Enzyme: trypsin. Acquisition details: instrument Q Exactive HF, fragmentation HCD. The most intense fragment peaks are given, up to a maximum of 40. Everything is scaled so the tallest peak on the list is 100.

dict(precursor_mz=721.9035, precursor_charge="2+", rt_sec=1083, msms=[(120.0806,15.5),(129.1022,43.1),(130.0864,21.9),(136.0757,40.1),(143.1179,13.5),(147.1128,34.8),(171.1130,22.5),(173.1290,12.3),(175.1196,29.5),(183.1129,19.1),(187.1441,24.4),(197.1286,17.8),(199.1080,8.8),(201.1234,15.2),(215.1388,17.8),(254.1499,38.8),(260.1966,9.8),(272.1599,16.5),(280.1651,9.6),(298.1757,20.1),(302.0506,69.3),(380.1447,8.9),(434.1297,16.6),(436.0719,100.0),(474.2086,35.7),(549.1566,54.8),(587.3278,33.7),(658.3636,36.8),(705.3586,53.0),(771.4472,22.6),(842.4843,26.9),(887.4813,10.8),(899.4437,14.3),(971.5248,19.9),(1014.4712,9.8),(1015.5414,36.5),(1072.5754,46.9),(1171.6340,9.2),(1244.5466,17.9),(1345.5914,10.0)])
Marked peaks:
173.1290  a2
175.1196  y1
183.1129  b2-H2O
201.1234  b2
254.1499  b3-H2O
272.1599  b3
587.3278  y6
658.3636  y7
771.4472  y8
842.4843  y9
971.5248  y10
1072.5754  y11
1171.6340  y12
Sequence: VTAVTEALAGQAVGR
Est. probability: 99%
Mods: none | Elemental formula: C61H107N19O21 | Monoisotopic mass: 1441.7889 Da | Matched intensity: 31%